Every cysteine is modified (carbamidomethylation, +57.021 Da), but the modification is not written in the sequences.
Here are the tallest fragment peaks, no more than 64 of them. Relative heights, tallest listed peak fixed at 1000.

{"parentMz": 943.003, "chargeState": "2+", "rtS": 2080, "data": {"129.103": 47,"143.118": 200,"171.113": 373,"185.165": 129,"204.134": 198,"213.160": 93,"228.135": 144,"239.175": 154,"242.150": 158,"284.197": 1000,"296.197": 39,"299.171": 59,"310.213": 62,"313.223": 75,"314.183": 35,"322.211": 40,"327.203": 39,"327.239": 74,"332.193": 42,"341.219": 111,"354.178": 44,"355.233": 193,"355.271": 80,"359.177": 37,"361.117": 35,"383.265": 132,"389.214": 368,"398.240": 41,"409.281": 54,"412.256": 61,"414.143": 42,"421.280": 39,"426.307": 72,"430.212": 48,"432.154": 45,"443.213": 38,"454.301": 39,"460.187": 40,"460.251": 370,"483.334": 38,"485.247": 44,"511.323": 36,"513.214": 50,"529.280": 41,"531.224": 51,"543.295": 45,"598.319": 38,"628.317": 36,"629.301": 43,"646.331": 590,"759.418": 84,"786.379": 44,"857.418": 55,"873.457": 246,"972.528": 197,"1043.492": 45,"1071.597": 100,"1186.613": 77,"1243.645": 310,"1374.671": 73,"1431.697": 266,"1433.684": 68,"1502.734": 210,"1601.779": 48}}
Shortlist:
1. GLLVAGMGDVVNIWAGQGK | 99%
Modifications: none | Theoretical neutral mass: 1883.9928 Da | Matched intensity: 76% | Protein: WD repeat-containing protein 46 (WDR46, O15213) | Location: 413-431 | Observed mass: 1883.991 Da
Labelled peaks:
| m/z | ion |
|---|---|
| 204.134 | y2 |
| 332.193 | y3 |
| 389.214 | y4 |
| 460.251 | y5 |
| 646.331 | y6 |
| 759.418 | y7 |
| 873.457 | y8 |
| 972.528 | y9 |
| 1071.597 | y10 |
| 1186.613 | y11 |
| 1243.645 | y12 |
| 1374.671 | y13 |
| 1431.697 | y14 |
| 1502.734 | y15 |
| 171.113 | b2 |
| 284.197 | b3 |
| 383.265 | b4 |
| 454.301 | b5 |
| 511.323 | b6 |
| 129.103 | y1-H2O |
| 314.183 | y3-H2O |
| 629.301 | y6-NH3 |
| 143.118 | a2 |
| 355.271 | a4 |
| 426.307 | a5 |
| 185.165 | internal LV-CO |
| 213.160 | internal LV |
| 228.135 | internal NI |
| 327.203 | internal VNI |
| 341.219 | internal LVAG |
| 359.177 | internal VAGM |
| 361.117 | internal GMGD |
| 485.247 | internal NIWA |

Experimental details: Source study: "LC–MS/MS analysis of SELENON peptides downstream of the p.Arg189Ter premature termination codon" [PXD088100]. Taxonomy: Homo sapiens. Recorded for this sample: strain: HEK293; material: cultured cells; genotype: expressing wild-type SELENON (FLAG-tagged); treatment: sodium selenite; dose: 1 µM; extract: whole-cell lysate, gel-separated. Digest: trypsin. Precursors were fragmented using HCD; instrument: Q Exactive.